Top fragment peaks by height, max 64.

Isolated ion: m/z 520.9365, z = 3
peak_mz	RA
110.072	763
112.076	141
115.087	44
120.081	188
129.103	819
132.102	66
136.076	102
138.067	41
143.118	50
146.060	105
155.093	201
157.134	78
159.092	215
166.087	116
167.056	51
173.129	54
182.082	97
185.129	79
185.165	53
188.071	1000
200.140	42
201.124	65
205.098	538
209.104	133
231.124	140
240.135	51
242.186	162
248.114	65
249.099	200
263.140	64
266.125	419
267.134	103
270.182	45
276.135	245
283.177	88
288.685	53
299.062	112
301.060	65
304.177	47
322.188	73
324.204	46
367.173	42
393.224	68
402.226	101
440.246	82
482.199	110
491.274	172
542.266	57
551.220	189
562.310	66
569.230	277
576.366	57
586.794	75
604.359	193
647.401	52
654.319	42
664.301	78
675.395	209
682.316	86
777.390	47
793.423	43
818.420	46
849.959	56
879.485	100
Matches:
#1 HQTDSLPGKHAIAW [0.99]
Modifications: none | Chemical formula: C70H105N21O20 | Calculated monoisotopic mass: 1559.7845 Da | Precursor error: +2.0 ppm | Share of listed intensity explained: 45%
Assignments: imm. H = 110.07 | y1 = 205.10 | b2 = 266.13 | b5 = 569.23 | y2 = 276.14 | imm. W = 159.09 | b2-17 = 249.10 | int PGKHAI = 604.36 | b5-18 = 551.22 | int PGKHA = 491.27 | b4 = 482.20 | y8 = 879.49 | int PGK = 283.18 | b6 = 682.32 | y8(2+) = 440.25 | b6-18 = 664.30 | b11(2+) = 586.79 | int HAI = 322.19 | int HAIA = 393.22 | b2-18 = 248.11 | b10-18(2+) = 542.27 | b3 = 367.17 | a6 = 654.32

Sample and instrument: The sample material stems from Nitrospira moscoviensis. The sample: strain: M-1; genome: NZ_CP011801.1; material: cells; medium: NOB mineral salts medium with nitrite; setting: membrane bioreactor, steady state; extract: membrane protein fraction (DDM solubilised). The protein sample was treated with chymotrypsin for digestion. The instrument used was Q Exactive.